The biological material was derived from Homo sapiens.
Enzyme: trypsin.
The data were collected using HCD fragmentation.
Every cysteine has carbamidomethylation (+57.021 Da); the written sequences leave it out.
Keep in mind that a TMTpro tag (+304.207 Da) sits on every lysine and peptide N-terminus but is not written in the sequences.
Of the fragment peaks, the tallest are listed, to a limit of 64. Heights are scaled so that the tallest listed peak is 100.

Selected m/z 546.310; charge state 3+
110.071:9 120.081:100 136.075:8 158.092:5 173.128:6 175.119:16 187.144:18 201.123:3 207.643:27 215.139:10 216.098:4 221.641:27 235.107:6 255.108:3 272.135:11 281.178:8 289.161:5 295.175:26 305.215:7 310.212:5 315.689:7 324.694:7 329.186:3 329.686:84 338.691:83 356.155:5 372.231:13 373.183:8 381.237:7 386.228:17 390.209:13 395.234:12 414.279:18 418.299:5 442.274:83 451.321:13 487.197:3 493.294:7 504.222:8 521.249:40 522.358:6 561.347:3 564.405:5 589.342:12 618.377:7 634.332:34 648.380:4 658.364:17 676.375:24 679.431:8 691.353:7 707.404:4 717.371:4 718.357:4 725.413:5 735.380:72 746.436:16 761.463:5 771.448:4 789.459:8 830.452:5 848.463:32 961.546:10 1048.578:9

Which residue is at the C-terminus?
Arginine (R).

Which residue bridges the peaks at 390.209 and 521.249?
The step is 131.040; methionine (M) has residue mass 131.040 and matches it.

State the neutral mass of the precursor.
Multiplying (m/z − 1.00728) by 3 gives a neutral mass of 1635.908 Da.

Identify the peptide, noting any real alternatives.
HFSLLTIMTNR
Assignment confidence: almost certain

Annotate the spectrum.
- 110.071: H immonium
- 120.081: F immonium
- 158.092: y1-NH3+
- 173.128: SL-CO internal
- 175.119: y1+
- 187.144: LT-CO internal
- 201.123: SL internal
- 215.139: LT internal
- 216.098: TN internal
- 221.641: b1++
- 235.107: FS internal
- 272.135: y2-NH3+
- 289.161: y2+
- 295.175: b2++
- 305.215: whole tag
- 329.686: b3-H2O++
- 338.691: b3++
- 373.183: y3-NH3+
- 386.228: b4-H2O++
- 390.209: y3+
- 395.234: b4++
- 414.279: a1+
- 442.274: b1+
- 493.294: b6-H2O++
- 504.222: y4-NH3+
- 521.249: y4+
- 561.347: a2+
- 589.342: b2+
- 634.332: y5+
- 648.380: a3+
- 658.364: b3-H2O+
- 676.375: b3+
- 717.371: y6-H2O+
- 718.357: y6-NH3+
- 735.380: y6+
- 761.463: a4+
- 771.448: b4-H2O+
- 789.459: b4+
- 830.452: y7-H2O+
- 848.463: y7+
- 961.546: y8+
- 1048.578: y9+

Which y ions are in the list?
y1, y2, y3, y4, y5, y6, y7, y8 and y9.

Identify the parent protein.
Vitamin D-binding protein (GC, Q3MHN5, Bos taurus), residues 208 to 218.

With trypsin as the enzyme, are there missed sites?
None.